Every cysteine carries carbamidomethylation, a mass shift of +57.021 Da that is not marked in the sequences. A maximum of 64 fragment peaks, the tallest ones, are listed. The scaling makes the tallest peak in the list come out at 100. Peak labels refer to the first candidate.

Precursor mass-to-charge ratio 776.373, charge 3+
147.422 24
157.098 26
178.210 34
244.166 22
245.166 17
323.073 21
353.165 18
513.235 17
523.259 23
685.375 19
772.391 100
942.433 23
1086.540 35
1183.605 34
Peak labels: 244.166 [y2]; 685.375 [y6]; 772.391 [y7]; 1086.540 [y9]; 1183.605 [y10]; 942.433 [b9-18]; 157.098 [a2]
Plausible peptides:
#1 SPPYQSQATPSPWQSQGQQPK, 0.90
Chemical formula: C102H151N29O34 | Explained intensity: 63% | Source protein: Uncharacterized protein LOC113505133 isoform X1 (LOC113505133, A0A7E5WT63) | Residues: 333-353

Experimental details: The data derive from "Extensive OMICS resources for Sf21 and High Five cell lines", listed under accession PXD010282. Species listed for the study: Spodoptera frugiperda and Trichoplusia ni. Recorded for this sample: strain: High Five; material: cells; extract: tryptic peptides, high pH reversed-phase prefractionated; method: MaxQuant Andromeda peak list, HCD FTMS. Protease used: trypsin. Fragments with a clear isotope pattern were recalculated as singly charged ions.